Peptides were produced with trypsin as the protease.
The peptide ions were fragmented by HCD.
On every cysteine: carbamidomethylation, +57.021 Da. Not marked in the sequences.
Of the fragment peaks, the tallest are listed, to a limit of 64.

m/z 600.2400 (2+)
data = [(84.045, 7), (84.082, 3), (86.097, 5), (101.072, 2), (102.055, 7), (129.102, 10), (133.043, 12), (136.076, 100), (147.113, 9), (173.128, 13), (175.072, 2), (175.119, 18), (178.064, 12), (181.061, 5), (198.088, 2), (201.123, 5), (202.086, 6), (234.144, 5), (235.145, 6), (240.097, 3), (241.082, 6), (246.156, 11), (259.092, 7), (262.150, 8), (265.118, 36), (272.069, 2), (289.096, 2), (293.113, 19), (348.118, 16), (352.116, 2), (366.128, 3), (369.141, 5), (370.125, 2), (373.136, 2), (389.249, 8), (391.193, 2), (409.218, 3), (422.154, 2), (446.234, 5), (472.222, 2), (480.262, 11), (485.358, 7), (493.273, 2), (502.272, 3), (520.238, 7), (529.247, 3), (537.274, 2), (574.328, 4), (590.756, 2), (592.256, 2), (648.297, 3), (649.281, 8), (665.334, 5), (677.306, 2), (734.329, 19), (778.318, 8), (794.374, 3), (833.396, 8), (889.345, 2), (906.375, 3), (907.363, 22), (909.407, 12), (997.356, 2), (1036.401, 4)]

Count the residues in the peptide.
9 residues in total.

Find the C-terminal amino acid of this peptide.
Arginine, symbol R.

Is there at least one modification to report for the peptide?
Yes, specifically deamidation on Q7.

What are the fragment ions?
[(175.12, "y1 +R"), (262.15, "y2 +S"), (391.19, "y3 +Q[Deamidated]"), (520.24, "y4 +E"), (649.28, "y5 +E"), (778.32, "y6 +E"), (907.36, "y7 +E"), (1036.40, "y8 +E"), (293.11, "b2 +YE"), (422.15, "b3 +E"), (889.35, "y7-18"), (265.12, "a2"), (241.08, "EE-18 internal"), (259.09, "EE internal"), (84.05, "E-18 immonium"), (102.06, "E immonium"), (136.08, "Y immonium")]

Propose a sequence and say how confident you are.
- YEEEEEQ[Deamidated]SR	99%

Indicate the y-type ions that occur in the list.
y1, y2, y3, y4, y5, y6, y7 and y8.

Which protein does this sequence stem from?
FACT complex subunit SPT16 (SUPT16H, Q9Y5B9), residues 1006 to 1014.